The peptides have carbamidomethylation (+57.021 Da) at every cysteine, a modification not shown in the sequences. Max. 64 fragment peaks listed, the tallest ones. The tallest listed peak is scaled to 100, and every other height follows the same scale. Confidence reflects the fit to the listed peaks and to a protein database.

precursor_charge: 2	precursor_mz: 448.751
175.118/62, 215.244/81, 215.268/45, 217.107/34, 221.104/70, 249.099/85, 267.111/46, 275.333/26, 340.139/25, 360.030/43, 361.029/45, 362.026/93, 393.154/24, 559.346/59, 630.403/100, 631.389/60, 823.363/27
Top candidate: EHAATVLR, 0.90
Organism: Mycobacterium tuberculosis
Assigned peaks: y(1)+ 175.118; b(2)-H2O+ 249.099; b(2)+ 267.111; y(5)+ 559.346; y(6)+ 630.403

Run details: Material from Mycobacterium tuberculosis was analysed. Sample details: material: cells; medium: Middlebrook 7H9 with OADC; extract: whole-cell lysate, in-gel trypsin digest. The sample was digested using trypsin. The experiment used Q Exactive as its mass spectrometer.